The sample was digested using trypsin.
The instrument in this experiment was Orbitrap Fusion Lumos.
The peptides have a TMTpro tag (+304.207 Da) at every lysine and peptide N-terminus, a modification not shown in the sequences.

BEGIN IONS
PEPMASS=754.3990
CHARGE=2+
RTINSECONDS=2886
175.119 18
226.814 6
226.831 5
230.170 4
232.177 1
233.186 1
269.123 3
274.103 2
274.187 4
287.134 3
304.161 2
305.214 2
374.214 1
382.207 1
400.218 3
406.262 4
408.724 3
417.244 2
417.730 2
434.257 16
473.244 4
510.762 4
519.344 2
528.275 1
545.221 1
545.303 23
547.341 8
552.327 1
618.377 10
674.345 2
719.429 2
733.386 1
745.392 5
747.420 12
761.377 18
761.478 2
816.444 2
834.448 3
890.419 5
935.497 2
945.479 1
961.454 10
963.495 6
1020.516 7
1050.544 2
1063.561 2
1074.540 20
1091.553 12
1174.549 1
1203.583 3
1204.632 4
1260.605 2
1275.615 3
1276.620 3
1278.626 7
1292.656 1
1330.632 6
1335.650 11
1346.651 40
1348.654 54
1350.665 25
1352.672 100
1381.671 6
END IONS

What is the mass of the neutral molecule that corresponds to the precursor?
1506.783 Da = 2 × (m/z − 1.00728).

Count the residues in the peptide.
11 residues in total.

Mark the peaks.
175.119 = y1; 274.103 = SEG internal; 287.134 = y2-17; 304.161 = y2; 305.214 = intact tag; 400.218 = y3-17; 406.262 = a1; 417.244 = y3; 434.257 = b1; 519.344 = a2; 528.275 = y5-17; 545.303 = y5; 547.341 = b2; 618.377 = b3; 674.345 = y6; 719.429 = a4; 745.392 = p-18^2; 747.420 = b4; 761.377 = y7; 816.444 = b5-18; 834.448 = b5; 890.419 = y8; 935.497 = a6; 945.479 = b6-18; 961.454 = y9; 963.495 = b6; 1020.516 = b7; 1063.561 = a8; 1074.540 = y10; 1091.553 = b8; 1204.632 = b9

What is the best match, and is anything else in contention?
{"ELAESEGAIER": 0.99}